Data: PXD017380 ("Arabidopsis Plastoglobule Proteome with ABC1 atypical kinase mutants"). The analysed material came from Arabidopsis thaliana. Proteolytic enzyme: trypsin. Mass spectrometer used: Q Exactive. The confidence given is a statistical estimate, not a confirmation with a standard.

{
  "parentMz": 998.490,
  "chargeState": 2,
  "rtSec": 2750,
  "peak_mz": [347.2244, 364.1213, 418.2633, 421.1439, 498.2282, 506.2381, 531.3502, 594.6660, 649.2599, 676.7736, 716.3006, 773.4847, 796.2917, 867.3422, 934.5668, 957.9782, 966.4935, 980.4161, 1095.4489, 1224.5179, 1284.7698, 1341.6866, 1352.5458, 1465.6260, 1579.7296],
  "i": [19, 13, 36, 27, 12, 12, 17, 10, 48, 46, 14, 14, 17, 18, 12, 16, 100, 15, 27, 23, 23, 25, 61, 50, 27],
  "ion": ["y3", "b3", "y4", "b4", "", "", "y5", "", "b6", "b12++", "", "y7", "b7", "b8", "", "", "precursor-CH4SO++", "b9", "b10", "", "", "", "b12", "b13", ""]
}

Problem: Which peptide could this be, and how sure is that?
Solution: (pyro)-QDHGLDM(ox)ALDQELIALSK
ID confidence: 0.99

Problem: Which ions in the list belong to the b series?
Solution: b3, b4, b6, b7, b8, b9, b10, b12 and b13.

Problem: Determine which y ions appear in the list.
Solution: y3, y4, y5 and y7.

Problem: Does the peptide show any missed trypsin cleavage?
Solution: Missed sites: 0.